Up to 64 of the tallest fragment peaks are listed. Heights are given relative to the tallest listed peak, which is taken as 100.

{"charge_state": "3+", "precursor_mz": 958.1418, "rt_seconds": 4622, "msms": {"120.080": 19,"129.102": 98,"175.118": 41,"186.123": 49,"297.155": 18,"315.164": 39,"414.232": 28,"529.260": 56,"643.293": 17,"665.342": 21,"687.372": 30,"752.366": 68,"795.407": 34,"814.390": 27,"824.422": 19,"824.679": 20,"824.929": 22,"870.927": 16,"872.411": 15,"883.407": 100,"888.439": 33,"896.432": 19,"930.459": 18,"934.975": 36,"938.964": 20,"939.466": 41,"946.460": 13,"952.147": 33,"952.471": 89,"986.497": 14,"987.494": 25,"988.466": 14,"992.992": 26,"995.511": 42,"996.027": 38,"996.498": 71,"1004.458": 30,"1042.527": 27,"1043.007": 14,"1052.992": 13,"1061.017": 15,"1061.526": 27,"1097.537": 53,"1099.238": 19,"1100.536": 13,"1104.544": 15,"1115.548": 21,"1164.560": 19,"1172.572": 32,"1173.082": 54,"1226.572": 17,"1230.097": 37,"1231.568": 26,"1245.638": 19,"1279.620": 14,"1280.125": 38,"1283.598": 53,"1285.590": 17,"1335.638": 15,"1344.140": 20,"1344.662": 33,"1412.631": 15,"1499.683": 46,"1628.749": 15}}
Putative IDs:
- GKEVDNFVDKLKSEGETIMSSSMGKR - 99%
PTMs: none; Calculated mass: 2871.4106 Da; Protein's organism: Homo sapiens; Neutral mass: 2871.404 Da
Ion assignments:
m/z 883.41: y8+
m/z 952.47: prec-NH3+++
m/z 996.50: y9+
m/z 752.37: y7+
m/z 529.26: b5+
m/z 1173.08: y21++ isotope
m/z 1097.54: y10+
m/z 1283.60: y12+
m/z 186.12: b2+
m/z 1499.68: y14+
m/z 995.51: b18++
m/z 175.12: y1+
m/z 939.47: b17++ isotope
m/z 315.16: b3+
m/z 1280.13: y23++ isotope
m/z 1230.10: y22++
m/z 934.98: y17++
m/z 795.41: b14++
m/z 952.15: prec-H2O+++
m/z 888.44: b16++
m/z 1172.57: y21++
m/z 687.37: b12++
m/z 1004.46: b9+
m/z 414.23: b4+
m/z 814.39: y15++
m/z 1061.53: b19++ isotope
m/z 665.34: y6+
m/z 1115.55: y20++
m/z 1344.14: y24++
m/z 938.96: b17++
m/z 120.08: imm F
m/z 896.43: y24+++
m/z 1245.64: b11+
m/z 297.16: b3-H2O+
m/z 930.46: b17-NH3++
m/z 1226.57: y11+
m/z 1285.59: b24++
m/z 643.29: b6+
m/z 870.93: y16++
m/z 872.41: b8-NH3+
m/z 1104.54: b20++
m/z 1335.64: y24-NH3++
m/z 1412.63: y13+
m/z 1061.02: b19++
m/z 1279.62: y23++
m/z 986.50: b18-H2O++

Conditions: The sample is from Homo sapiens. Recorded for this sample: extract: whole proteome; method: triplex SILAC (light/medium/heavy), basic reversed-phase fractionation, Q Exactive; silac mix: light lenalidomide 1 uM, medium lenalidomide 10 uM, heavy DMSO; fraction: 21. Proteolytic enzyme: trypsin. The fragmentation method was HCD.